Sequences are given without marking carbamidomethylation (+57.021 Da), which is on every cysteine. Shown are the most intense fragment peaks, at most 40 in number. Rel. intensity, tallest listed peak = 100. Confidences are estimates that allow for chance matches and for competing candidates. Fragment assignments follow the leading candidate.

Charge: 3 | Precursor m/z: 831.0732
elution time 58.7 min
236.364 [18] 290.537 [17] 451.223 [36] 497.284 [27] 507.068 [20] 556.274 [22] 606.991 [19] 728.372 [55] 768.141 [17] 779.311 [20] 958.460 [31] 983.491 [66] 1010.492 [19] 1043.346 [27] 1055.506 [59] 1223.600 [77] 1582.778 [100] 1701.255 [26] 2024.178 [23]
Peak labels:
451.223: y9++
958.460: y10
1055.506: y11
1223.600: y13
728.372: b8
983.491: b11
Assignment: RSSGTAPAPASPSTPAPGPGGEAESVR (confidence 60%)
Measured neutral mass: 2490.198 Da

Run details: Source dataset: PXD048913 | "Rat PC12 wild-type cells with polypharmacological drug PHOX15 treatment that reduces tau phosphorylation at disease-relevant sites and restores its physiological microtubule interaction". The sample derives from Rattus norvegicus. Proteolysis: trypsin. Instrument of acquisition: Q Exactive.